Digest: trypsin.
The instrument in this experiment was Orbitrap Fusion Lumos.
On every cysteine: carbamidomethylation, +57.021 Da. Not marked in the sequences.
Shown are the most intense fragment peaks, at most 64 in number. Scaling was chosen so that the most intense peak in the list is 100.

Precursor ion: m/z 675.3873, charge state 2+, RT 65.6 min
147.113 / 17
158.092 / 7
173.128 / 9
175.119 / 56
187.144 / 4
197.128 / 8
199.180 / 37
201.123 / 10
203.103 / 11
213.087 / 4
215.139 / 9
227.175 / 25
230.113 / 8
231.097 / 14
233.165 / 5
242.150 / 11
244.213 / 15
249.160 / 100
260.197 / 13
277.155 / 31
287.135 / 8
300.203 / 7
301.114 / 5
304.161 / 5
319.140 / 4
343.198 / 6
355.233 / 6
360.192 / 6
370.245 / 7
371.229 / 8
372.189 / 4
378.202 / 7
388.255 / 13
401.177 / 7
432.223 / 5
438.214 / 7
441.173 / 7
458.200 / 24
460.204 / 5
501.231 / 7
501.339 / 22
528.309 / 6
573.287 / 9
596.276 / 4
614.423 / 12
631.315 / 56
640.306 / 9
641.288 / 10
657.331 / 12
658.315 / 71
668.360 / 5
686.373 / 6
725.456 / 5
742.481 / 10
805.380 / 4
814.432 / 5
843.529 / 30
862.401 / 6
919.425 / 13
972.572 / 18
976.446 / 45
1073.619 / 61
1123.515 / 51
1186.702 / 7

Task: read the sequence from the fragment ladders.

Neutral mass 1348.760 Da (precursor m/z 675.3873, 2+).

y series, reading in from the C-terminus, initial value water plus a proton (19.018):
y1 147.113: +128.095 = K
y2 260.197: +113.084 = L/I
y3 388.255: +128.058 = Q
y4 501.339: +113.084 = L/I
y5 614.423: +113.084 = L/I
y6 742.481: +128.058 = Q
y7 843.529: +101.048 = T
y8 972.572: +129.043 = E
y9 1073.619: +101.047 = T
y10 1186.702: +113.083 = L/I
How far from the last y ion to MH+? 163.07 = Y

Stepping through the b ions from the N-terminus, beginning from a proton (1.007):
b2 277.155: +276.148 = a gap that fits L/I + Y (order open)
b3 378.202: +101.047 = T

The matched sequence, YLTETQILQIK, has a theoretical mass of 1348.760 Da. The steps do not tell L from I, so the letters chosen there are not shown by the ladders.

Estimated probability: 99%
Annotated peaks:
147.113  y1
260.197  y2
388.255  y3
501.339  y4
614.423  y5
742.481  y6
843.529  y7
972.572  y8
1073.619  y9
1186.702  y10
277.155  b2
378.202  b3
370.245  y3-18
371.229  y3-17
725.456  y6-17
528.309  y9-18(2+)
360.192  b3-18
249.160  a2
343.198  TQI internal
355.233  QIL internal
460.204  TETQ internal
Another precursor seems to contribute: ILFGGGFPEQER, charge 2, m/z 675.34; its peaks: y1 175.119, b2 227.175, y2 304.161, y3 432.223, y5 658.315, y6 805.380, y7 862.401, y8 919.425, y9 976.446, y10 1123.515